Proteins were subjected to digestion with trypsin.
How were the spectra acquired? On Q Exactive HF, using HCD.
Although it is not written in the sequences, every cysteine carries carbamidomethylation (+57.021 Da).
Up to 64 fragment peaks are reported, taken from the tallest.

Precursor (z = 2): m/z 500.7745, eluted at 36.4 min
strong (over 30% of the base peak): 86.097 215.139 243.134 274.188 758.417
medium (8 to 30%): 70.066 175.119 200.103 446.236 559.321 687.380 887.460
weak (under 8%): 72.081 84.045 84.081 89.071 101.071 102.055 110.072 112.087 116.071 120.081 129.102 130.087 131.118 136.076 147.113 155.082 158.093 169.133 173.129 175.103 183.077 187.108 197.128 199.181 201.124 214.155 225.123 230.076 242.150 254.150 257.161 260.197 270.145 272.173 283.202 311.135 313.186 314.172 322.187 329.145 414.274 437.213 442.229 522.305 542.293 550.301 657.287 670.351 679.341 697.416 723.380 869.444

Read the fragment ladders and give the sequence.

The precursor's neutral mass is 999.534 Da, given m/z 500.7745 and charge 2+.

In the y series, reading runs from the C-terminus and begins at water plus a proton (19.018):
y1 175.119: +156.101 = R
y2 274.188: +99.069 = V
y4 446.236: +172.048 = a gap consistent with D + G
y5 559.321: +113.085 = L/I
y6 687.380: +128.059 = Q
y7 758.417: +71.037 = A
y8 887.460: +129.043 = E
From the last y ion up to MH+: 113.08 = L/I

b series, reading in from the N-terminus, initial value a proton (1.007):
b2 243.134: +242.127 = a gap consistent with E + L/I, or K + N
b3 314.172: +71.038 = A
b4 442.229: +128.057 = Q

Combined: LEAQL<gap 172.048>VR. These steps give only the mass of each gap. L is written for L/I.

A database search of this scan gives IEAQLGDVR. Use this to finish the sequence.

GD accounts for the 172.048 gap (calc. 172.048).
The whole peptide comes to 999.535 Da, against 999.534 measured.

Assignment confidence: almost certain, 99%
Explained peaks: 175.119: y1, 274.188: y2, 446.236: y4, 559.321: y5, 687.380: y6, 758.417: y7, 887.460: y8, 243.134: b2, 314.172: b3, 442.229: b4, 158.093: y1-NH3, 257.161: y2-NH3, 542.293: y5-NH3, 670.351: y6-NH3, 869.444: y8-H2O, 225.123: b2-H2O, 215.139: a2, 200.103: internal AQ, 214.155: internal QL-CO, 242.150: internal QL, 311.135: internal EAQ-H2O, 313.186: internal AQL, 329.145: internal EAQ, 72.081: V immonium, 84.045: E-H2O immonium, 86.097: L/I immonium, 101.071: Q immonium, 102.055: E immonium, 112.087: R-NH3 immonium